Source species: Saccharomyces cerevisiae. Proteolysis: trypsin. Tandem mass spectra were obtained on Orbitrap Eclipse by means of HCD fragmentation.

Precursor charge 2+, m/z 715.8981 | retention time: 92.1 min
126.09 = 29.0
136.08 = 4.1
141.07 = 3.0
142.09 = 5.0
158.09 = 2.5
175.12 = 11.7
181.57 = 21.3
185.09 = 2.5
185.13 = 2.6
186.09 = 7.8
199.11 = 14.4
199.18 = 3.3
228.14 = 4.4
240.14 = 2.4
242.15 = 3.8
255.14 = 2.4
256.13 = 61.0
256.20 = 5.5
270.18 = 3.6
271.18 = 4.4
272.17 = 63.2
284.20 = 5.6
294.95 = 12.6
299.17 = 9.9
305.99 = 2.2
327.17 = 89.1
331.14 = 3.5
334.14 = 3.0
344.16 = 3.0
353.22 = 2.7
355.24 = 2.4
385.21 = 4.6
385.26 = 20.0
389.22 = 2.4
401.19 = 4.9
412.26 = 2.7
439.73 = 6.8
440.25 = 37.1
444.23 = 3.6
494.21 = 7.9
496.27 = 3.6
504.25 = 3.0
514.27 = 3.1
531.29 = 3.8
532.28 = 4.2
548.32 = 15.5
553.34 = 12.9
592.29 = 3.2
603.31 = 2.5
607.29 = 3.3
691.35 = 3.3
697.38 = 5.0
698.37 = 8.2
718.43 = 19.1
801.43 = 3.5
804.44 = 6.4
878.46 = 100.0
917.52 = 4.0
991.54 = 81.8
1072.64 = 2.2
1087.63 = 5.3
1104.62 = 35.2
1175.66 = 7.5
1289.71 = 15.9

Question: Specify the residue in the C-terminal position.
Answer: Arginine, written R.

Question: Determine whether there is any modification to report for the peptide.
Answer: Yes, report acetylation on the N-terminus, carbamidomethylation on C7 and acetylation on K8.

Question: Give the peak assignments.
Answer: y_6+ (878.46), b_4+ (327.17), y_7+ (991.54), y_2+ (272.17), b_3+ (256.13), b_5+ (440.25), y_8+ (1104.62), K(ac)-NH3 immonium (126.09), y_3+ (385.26), y_5+ (718.43), y_11+ (1289.71), y_4+ (548.32), b_2+ (199.11), b_6+ (553.34), y_1+ (175.12), a_4+ (299.17), int C(+57.02)K(+42.01)Y (494.21), int GGA (186.09), y_9+ (1175.66), y_6++ (439.73), b_1+ (142.09), a_3+ (228.14), Y immonium (136.08), y_4-NH3+ (531.29), int GAL (242.15), int IC(+57.02)K(+42.01) (444.23), y_7++ (496.27), int C(+57.02)K(+42.01) (331.14), int IC(+57.02)K(+42.01)Y (607.29), a_5+ (412.26), int AL (185.13), y_1-NH3+ (158.09), y_2-NH3+ (255.14), int GALI (355.24)

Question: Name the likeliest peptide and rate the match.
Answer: (+42.01)-VGGALIC(+57.02)K(+42.01)YLPR [very high]

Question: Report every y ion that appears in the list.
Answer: y1, y2, y3, y4, y5, y6, y7, y8, y9 and y11.

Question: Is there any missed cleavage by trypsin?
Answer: No missed cleavages.